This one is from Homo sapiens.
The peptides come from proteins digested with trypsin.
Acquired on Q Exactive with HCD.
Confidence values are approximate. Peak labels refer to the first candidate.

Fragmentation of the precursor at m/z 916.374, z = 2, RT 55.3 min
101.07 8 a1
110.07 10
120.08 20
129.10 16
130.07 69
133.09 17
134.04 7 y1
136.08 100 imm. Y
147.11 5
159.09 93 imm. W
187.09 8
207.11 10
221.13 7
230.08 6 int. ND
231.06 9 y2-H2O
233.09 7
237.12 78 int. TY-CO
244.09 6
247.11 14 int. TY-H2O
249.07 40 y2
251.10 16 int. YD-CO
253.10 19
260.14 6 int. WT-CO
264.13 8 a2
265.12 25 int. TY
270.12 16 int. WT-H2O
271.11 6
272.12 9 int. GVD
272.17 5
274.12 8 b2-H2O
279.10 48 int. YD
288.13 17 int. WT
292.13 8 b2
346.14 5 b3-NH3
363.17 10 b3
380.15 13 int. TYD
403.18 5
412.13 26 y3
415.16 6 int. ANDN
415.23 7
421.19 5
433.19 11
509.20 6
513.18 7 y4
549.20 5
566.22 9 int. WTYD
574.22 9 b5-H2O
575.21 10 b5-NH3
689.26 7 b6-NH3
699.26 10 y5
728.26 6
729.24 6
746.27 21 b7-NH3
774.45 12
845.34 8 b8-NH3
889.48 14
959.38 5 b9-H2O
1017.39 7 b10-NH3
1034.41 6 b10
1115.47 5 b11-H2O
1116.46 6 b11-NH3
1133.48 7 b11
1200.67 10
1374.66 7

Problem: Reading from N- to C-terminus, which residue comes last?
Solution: Aspartate, D.

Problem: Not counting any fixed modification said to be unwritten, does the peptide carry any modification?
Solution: Negative.

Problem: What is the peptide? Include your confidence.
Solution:
#1 QYANDNGVDGVWTYDD: 99%

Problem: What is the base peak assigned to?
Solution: mz=136.08; ion=imm. Y; description=the immonium ion of tyrosine

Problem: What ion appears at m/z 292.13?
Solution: mz=292.13; ion=b2; description=the first 2 residues (QY), charge 1+

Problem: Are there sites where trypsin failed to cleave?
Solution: None were missed.

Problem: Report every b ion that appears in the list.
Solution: b2, b3, b10 and b11.